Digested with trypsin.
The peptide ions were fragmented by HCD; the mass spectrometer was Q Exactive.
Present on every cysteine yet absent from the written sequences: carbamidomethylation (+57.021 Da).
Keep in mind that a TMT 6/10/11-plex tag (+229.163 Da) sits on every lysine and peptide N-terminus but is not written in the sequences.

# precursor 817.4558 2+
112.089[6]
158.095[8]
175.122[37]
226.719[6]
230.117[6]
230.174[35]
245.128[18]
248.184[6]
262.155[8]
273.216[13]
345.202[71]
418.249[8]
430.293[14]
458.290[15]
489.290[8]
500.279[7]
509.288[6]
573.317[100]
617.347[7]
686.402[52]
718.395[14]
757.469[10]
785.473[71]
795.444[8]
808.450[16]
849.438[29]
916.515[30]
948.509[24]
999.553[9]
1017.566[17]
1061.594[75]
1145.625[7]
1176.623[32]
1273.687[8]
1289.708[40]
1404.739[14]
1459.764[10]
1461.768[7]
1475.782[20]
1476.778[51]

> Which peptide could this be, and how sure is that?
DIDLVMTQAGVSR, probability 99%

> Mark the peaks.
573.317 b3
1061.594 y10
345.202 b1
785.473 b5
686.402 b4
1289.708 y12
175.122 y1
230.174 intact tag
1176.623 y11
916.515 b6
849.438 y8
948.509 y9
245.128 y2-NH3
1017.566 b7
808.450 p-H2O 2+
458.290 b2
718.395 y7
430.293 a2
757.469 a5
999.553 b7-H2O
489.290 y5
1273.687 b10
158.095 y1-NH3
262.155 y2
418.249 y4
1145.625 b8
617.347 y6
112.089 imm R-NH3
230.117 internal TQ

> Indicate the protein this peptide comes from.
Nascent polypeptide-associated complex subunit alpha-like protein 2 (At3g49470, Q94JX9), residues 182 to 194 (shared; other genes: 4).